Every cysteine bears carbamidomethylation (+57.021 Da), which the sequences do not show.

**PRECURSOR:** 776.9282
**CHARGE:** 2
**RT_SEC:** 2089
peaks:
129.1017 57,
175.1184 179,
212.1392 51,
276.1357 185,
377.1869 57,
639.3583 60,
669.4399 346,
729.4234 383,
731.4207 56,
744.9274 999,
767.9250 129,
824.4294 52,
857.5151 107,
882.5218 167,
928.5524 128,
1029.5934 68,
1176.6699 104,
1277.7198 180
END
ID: M(+15.99)KTFTAKPETVKR - 99%
Error: -1.6 ppm
Intensity explained: 81%
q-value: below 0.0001
Species: Pseudomonas putida
Order not shown by the fragments: M1-K2, P8-K12
Assigned peaks: y1 +R = 175.1184, y6 = 729.4234, y7 +K = 857.5151, y8 +A = 928.5524, y9 +T = 1029.5934, y10 +F = 1176.6699, y11 +T = 1277.7198, y11(2+) = 639.3583, b2 +M(+15.99)K = 276.1357, b3 +T = 377.1869, b7 = 824.4294, b2-CH4SO = 212.1392, prec-CH4SO(2+) = 744.9274, prec-H2O(2+) = 767.9250

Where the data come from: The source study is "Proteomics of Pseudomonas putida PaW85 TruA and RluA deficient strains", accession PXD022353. Sample source (organism): Pseudomonas putida KT2440. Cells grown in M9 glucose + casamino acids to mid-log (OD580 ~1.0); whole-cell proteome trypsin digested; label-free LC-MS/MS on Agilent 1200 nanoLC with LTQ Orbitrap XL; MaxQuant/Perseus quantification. Sample details: strain: PaW85 (KT2440 isogenic); material: whole cells; genotype: wild type; medium: M9 glucose + casamino acids; time: mid-log phase. Protease: trypsin. Instrument | LTQ Orbitrap XL.